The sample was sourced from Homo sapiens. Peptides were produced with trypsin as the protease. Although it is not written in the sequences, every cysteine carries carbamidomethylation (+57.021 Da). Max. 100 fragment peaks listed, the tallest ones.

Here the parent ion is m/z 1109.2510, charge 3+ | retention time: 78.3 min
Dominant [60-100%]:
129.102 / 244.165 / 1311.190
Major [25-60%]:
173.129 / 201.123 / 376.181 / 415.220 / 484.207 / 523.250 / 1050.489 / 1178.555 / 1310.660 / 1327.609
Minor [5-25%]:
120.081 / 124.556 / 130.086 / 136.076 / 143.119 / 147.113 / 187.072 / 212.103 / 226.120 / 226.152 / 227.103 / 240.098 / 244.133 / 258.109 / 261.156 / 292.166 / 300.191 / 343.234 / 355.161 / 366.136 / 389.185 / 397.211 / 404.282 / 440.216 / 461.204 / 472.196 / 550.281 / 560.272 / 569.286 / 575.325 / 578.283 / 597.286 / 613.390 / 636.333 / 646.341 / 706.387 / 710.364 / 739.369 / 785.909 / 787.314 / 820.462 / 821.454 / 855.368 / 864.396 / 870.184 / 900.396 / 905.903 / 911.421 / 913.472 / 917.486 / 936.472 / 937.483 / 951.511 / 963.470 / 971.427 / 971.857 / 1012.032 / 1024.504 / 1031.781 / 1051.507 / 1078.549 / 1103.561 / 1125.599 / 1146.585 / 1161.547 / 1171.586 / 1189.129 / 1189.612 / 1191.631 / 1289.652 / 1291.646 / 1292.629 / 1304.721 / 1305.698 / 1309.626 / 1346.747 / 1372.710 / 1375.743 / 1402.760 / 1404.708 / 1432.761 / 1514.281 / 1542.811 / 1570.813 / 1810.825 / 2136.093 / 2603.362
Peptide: SIVDYKPNLDLLEQQHQLIQ[Deamidated]EALIFDNK
Confidence in the match: 99%
Modifications: deamidation on Q20
Elemental formula: C150H237N37O48
Precursor mass error: +2.1 ppm
Intensity explained: 37%
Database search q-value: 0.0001
Organism: Homo sapiens
Peak identities: {"y1-H2O": 129.102, "y4": 523.250, "b2": 201.123, "a2": 173.129, "b4": 415.220, "y22^2+": 1310.660, "y3": 376.181, "y2": 261.156, "y22-NH3": 2603.362, "y5": 636.333, "imm(Y)": 136.076, "y12": 1432.761, "b5": 578.283, "y1": 147.113, "p-NH3^3+": 1103.561, "imm(F)": 120.081, "y11": 1304.721, "b3": 300.191, "b5-H2O": 560.272, "y2-NH3": 244.133, "b20^2+": 1189.129, "y10": 1191.631, "y9": 1078.549, "int PNLD": 440.216, "b8": 917.486, "b4-H2O": 397.211, "y15^2+": 913.472, "y7": 820.462, "y1-NH3": 130.086, "b6": 706.387}